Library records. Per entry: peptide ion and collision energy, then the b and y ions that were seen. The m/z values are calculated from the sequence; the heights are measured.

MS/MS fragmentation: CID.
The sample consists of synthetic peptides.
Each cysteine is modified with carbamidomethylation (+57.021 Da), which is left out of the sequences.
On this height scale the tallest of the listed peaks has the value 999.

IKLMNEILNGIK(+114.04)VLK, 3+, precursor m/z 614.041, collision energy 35
-----
242.186;30 (b(2))
243.659;30 (b(4)++)
260.197;100 (y(2))
300.681;20 (b(5)++)
355.270;30 (b(3))
357.747;70 (y(5)++)
359.265;230 (y(3))
365.202;30 (b(6)++)
386.258;130 (y(6)++)
421.744;170 (b(7)++)
443.279;250 (y(7)++)
478.286;180 (b(8)++)
486.311;40 (b(4))
499.821;310 (y(8)++)
535.307;140 (b(9)++)
556.364;390 (y(9)++)
563.818;310 (b(10)++)
600.354;240 (b(5))
601.403;879 (y(4))
620.360;50 (b(11)++)
677.906;70 (y(11)++)
714.487;240 (y(5))
729.396;410 (b(6))
741.429;210 (b(12)++)
743.427;260 (y(12)++)
771.509;609 (y(6))
790.963;250 (b(13)++)
799.969;110 (y(13)++)
842.480;999 (b(7))
847.505;410 (b(14)++)
864.016;110 (y(14)++)
885.552;639 (y(7))
955.565;310 (b(8))
998.636;110 (y(8))
1069.607;70 (b(9))
1111.720;10 (y(9))
1126.629;70 (b(10))
1239.713;70 (b(11))
1240.762;40 (y(10))
-----

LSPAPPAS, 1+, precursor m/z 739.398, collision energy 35
-----
274.140;40 (y(3))
371.193;999 (y(4))
466.266;30 (b(5))
539.282;619 (y(6))
626.314;20 (y(7))
634.356;150 (b(7))
-----

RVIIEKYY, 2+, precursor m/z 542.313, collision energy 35
-----
182.081;57 (y(1))
345.145;352 (y(2))
369.261;68 (b(3))
370.245;23 (b(6)++)
451.777;999 (b(7)++)
473.239;57 (y(3))
482.345;170 (b(4))
602.282;23 (y(4))
611.388;307 (b(5))
739.482;851 (b(6))
902.546;34 (b(7))
-----

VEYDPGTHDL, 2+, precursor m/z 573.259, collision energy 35
-----
229.118;370 (b(2))
247.129;110 (y(2))
320.158;30 (y(6)++)
377.672;10 (y(7)++)
384.188;170 (y(3))
392.182;70 (b(3))
450.198;90 (b(8)++)
459.204;470 (y(8)++)
485.235;10 (y(4))
507.209;829 (b(4))
523.725;20 (y(9)++)
542.257;30 (y(5))
639.310;579 (y(6))
754.337;320 (y(7))
762.330;80 (b(7))
899.389;130 (b(8))
917.400;999 (y(8))
1014.416;20 (b(9))
1046.443;20 (y(9))
-----

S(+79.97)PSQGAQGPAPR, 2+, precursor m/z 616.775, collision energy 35
-----
175.119;20 (y(1))
265.058;50 (b(2))
272.172;549 (y(2))
343.209;20 (y(3))
352.090;40 (b(3))
440.262;220 (y(4))
441.233;330 (y(9)++)
480.149;110 (b(4))
484.749;779 (y(10)++)
497.283;819 (y(5))
533.275;60 (y(11)++)
537.170;70 (b(5))
608.208;999 (b(6))
625.342;270 (y(6))
696.379;170 (y(7))
736.266;210 (b(7))
753.400;809 (y(8))
793.288;60 (b(8))
881.459;190 (y(9))
890.340;20 (b(9))
961.378;190 (b(10))
968.491;30 (y(10))
1058.430;10 (b(11))
-----